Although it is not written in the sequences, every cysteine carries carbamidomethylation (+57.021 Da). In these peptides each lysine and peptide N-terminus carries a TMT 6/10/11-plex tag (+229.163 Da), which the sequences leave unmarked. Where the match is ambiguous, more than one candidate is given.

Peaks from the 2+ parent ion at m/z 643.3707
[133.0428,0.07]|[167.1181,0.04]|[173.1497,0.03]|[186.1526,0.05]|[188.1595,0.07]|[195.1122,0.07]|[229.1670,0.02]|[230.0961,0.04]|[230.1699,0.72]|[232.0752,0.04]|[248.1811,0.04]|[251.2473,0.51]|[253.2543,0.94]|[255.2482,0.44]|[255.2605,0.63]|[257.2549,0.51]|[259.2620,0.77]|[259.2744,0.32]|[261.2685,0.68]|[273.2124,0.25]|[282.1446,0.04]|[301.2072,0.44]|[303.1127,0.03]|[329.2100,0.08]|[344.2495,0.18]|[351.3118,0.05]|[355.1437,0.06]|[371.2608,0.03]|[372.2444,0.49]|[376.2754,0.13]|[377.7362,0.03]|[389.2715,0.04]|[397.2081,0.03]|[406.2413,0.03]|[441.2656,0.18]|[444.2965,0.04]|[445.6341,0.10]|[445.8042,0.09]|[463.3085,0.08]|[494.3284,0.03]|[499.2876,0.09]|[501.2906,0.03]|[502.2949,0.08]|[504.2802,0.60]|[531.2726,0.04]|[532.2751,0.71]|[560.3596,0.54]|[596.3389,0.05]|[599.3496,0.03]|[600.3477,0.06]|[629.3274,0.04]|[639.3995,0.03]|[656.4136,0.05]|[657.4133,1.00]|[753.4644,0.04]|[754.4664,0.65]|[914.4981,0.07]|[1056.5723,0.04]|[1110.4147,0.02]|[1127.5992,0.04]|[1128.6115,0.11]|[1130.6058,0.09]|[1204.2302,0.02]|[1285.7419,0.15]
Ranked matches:
1) AACPPPSK	99%
Mods: only the fixed ones; Formula: C51[13C]8H98N12[15N]2O15S; Monoisotopic mass: 1284.7266 Da; Error: +0.2 ppm; Protein match: Heterogeneous nuclear ribonucleoprotein U-like protein 1 (MGAL_10B089237, A0A8B6GMB0); Residues: 601-608; Precursor neutral mass: 1284.727 Da
Peaks accounted for:
- 657.4133: y4
- 230.1699: tag ion
- 532.2751: b3
- 754.4664: y5
- 504.2802: a3
- 560.3596: y3
- 372.2444: b2
- 301.2072: b1
- 273.2124: a1
- 344.2495: a2
- 1285.7419: precursor
- 376.2754: y1
- 463.3085: y2
- 329.2100: y4++
- 195.1122: int PP
- 133.0428: imm(C(cam))
- 914.4981: y6
- 355.1437: int CPP
- 282.1446: int PPS
- 232.0752: int AC
- 629.3274: b4
- 167.1181: int PP-CO
- 377.7362: y5++
- 639.3995: y4-H2O

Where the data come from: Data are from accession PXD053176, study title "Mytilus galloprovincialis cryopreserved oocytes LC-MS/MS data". Species: Mytilus galloprovincialis. Conditions of this sample: material: oocytes; multiplexed conditions: seawater control, DMSO 1.5 M, ethylene glycol 1.5 M, each cryoprotectant with flash freezing or monitored slow freezing; fraction: 5. The protease used was trypsin. Recorded on LTQ Orbitrap Elite.